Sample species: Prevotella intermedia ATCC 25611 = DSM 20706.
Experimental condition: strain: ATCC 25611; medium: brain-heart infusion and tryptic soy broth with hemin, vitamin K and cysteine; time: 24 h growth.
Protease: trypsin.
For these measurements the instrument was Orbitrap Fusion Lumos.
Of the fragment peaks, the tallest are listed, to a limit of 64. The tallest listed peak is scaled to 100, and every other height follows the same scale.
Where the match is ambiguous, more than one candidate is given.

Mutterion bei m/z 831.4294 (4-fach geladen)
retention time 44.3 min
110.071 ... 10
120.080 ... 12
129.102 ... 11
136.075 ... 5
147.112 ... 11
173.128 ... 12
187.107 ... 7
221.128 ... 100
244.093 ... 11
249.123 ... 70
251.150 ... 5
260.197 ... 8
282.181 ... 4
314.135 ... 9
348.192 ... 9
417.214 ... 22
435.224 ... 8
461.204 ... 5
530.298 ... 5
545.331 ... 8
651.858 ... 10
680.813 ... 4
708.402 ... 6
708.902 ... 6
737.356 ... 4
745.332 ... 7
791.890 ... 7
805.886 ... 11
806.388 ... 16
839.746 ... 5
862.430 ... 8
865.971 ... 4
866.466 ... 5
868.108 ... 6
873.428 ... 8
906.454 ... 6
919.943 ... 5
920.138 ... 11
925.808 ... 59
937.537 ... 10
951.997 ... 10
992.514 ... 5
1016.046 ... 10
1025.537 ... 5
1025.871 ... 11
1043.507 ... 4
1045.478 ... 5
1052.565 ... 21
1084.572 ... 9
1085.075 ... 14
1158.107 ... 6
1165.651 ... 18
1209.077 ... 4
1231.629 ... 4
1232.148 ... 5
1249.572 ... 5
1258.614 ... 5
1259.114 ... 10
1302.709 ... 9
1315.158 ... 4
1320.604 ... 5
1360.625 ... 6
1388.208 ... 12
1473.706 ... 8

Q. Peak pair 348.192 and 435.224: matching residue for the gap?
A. Spacing 87.032 -> serine (S), residue mass 87.032.

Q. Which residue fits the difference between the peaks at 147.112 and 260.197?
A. A difference of 113.085 is observed; it matches leucine or isoleucine (L/I), residue mass 113.084.

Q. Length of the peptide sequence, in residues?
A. 29 amino acid residues.

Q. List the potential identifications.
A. TFVSIPTDFFHKGDSVELHIDTYKGEVIK (0.99)

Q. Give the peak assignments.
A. 110.071 = immonium H, 120.080 = immonium F, 129.102 = y1-H2O, 136.075 = immonium Y, 147.112 = y1, 187.107 = int(VS), 221.128 = a2, 249.123 = b2, 251.150 = int(LH), 260.197 = y2, 314.135 = int(PTD), 348.192 = b3, 417.214 = b4-H2O, 435.224 = b4, 461.204 = int(PTDF), 530.298 = b5-H2O, 545.331 = y5, 651.858 = y11 2+, 708.402 = y12 2+, 708.902 = y12 2+ iso1, 745.332 = int(PTDFFH), 865.971 = y15 2+, 866.466 = y15 2+ iso1, 925.808 = y24 3+, 937.537 = y8, 951.997 = y17 2+, 992.514 = y26 3+, 1016.046 = y18 2+, 1025.537 = y27 3+, 1025.871 = y27 3+ iso1, 1052.565 = y9, 1084.572 = y19 2+, 1085.075 = y19 2+ iso1, 1158.107 = y20 2+, 1165.651 = y10, 1302.709 = y11, 1388.208 = y24 2+

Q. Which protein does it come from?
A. NigD-like protein (D2S45_08340, A0A3R7VW53), residues 188 to 216; the same sequence is also encoded elsewhere (other genes: 1).

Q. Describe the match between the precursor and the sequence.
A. A theoretical m/z of 831.4303 puts the error at -1.1 ppm.